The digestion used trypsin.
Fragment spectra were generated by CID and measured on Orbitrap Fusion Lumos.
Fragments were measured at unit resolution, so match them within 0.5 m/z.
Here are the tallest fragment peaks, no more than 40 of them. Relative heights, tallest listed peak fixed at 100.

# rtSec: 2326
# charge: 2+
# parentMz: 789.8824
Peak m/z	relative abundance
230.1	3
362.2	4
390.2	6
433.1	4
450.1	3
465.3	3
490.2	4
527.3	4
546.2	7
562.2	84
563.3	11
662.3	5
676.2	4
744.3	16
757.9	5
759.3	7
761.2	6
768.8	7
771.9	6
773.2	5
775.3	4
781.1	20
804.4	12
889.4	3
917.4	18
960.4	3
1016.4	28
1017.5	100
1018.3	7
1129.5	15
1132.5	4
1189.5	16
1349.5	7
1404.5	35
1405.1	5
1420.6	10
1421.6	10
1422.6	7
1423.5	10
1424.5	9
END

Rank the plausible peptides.
[TMT6plex]-C[Carbamidomethyl]GDGGQLVLC[Carbamidomethyl]DR
Assignment confidence: 99%

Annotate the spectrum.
{"1017.5": "y9", "562.2": "b3", "1404.5": "b11", "1016.4": "b8", "781.1": "parent-H2O^2", "917.4": "b7", "1189.5": "y11", "1129.5": "b9", "804.4": "b6", "563.3": "y4", "1018.3": "y9+i", "546.2": "y4-NH3", "390.2": "b1", "662.3": "y5", "433.1": "y3-NH3", "362.2": "a1", "775.3": "y6", "1132.5": "y10", "676.2": "b5", "889.4": "a7", "450.1": "y3", "960.4": "y8"}